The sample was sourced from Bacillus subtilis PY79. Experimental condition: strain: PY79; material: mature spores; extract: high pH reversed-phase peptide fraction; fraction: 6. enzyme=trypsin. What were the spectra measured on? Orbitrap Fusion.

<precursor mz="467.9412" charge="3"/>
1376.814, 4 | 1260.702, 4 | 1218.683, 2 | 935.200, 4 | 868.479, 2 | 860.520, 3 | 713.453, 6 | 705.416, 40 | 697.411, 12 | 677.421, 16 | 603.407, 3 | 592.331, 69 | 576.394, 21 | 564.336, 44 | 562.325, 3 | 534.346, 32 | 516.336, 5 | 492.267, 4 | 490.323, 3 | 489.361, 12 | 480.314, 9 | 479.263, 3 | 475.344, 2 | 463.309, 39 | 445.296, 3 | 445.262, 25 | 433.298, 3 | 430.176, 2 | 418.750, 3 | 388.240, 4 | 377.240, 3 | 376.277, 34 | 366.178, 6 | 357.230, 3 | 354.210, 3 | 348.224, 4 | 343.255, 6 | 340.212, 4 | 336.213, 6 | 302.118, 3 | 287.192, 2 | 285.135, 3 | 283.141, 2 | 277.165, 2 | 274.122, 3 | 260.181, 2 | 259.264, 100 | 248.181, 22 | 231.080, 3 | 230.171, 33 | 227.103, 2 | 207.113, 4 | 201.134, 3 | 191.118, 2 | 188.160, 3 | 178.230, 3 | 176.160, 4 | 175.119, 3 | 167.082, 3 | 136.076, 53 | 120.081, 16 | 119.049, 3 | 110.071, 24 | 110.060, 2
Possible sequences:
  (+229.16)-GTGFLYASK(+229.16) 99%
Elemental formula: C60[13C]8H106N12[15N]2O17; Calculated mass: 1400.8069 Da; Precursor mass error: -3.7 ppm; Intensity explained: 57%; Cleavages seen: 8 of 8; Measured neutral mass: 1400.802 Da; Residues the ladder does not order: none
Interpreted peaks: b_4+ at 592.331, Y immonium at 136.076, a_4+ at 564.336, b_5+ at 705.416, y_2+ at 463.309, y_1+ at 376.277, intact tag at 230.171, y_3+ at 534.346, b_3+ at 445.262, a_5+ at 677.421, F immonium at 120.081, y_4+ at 697.411, y_3-H2O+ at 516.336, b_2+ at 388.240, y_2-H2O+ at 445.296, b_6+ at 868.479, b_1+ at 287.192